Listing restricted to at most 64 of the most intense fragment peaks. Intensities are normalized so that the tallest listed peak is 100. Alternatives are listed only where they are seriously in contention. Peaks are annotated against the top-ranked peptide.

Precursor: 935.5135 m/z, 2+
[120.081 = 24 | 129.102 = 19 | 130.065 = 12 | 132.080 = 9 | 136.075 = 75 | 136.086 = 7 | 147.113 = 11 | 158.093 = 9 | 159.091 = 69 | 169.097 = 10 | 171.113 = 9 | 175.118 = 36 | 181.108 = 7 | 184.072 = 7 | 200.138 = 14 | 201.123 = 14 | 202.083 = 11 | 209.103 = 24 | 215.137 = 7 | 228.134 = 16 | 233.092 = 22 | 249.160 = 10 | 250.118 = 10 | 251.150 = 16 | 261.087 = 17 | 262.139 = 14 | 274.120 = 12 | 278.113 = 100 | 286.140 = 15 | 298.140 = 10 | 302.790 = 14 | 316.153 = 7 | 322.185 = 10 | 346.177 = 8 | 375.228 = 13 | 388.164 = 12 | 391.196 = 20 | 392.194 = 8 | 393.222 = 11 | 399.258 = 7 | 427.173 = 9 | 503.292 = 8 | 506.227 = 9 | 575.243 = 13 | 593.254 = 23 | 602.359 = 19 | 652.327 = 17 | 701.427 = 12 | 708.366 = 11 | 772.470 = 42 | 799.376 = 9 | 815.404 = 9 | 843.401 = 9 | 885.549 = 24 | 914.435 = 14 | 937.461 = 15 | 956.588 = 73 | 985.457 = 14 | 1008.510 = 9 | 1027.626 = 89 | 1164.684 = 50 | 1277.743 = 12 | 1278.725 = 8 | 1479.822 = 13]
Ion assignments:
m/z 175.118: y1
m/z 503.292: y4
m/z 602.359: y5
m/z 701.427: y6
m/z 772.470: y7
m/z 885.549: y8
m/z 956.588: y9
m/z 1027.626: y10
m/z 1164.684: y11
m/z 1479.822: y14
m/z 278.113: b2
m/z 391.196: b3
m/z 593.254: b5
m/z 843.401: b7
m/z 914.435: b8
m/z 158.093: y1-NH3
m/z 261.087: b2-NH3
m/z 575.243: b5-H2O
m/z 250.118: a2
m/z 815.404: a7
m/z 171.113: int(AV)
m/z 181.108: int(HA-CO)
m/z 200.138: int(NL-CO)
m/z 201.123: int(LS)
m/z 209.103: int(HA)
m/z 228.134: int(NL)
m/z 251.150: int(IH)
m/z 322.185: int(IHA)
m/z 393.222: int(IHAA)
m/z 136.075: immonium Y
First choice: YNLSDIHAAIAVVQLSR (near certain)
Modifications: none
Formula: C83H136N24O25
Calculated monoisotopic mass: 1869.0108 Da
Error: +0.9 ppm
Bonds covered: 12 of 16
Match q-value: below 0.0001
Species: Proteus mirabilis
Precursor neutral mass: 1869.012 Da
Residues whose order the peaks leave open: Y1-N2, S4-D5, Q14-S16

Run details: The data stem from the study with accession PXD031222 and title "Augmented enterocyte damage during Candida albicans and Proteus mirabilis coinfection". The study covers Candida albicans and Proteus mirabilis HI4320. The sample: strain: HI4320; medium: KBM cell culture medium; treatment: none (unconditioned medium); time: 5 h. Digest: trypsin. MS/MS acquired on Q Exactive HF.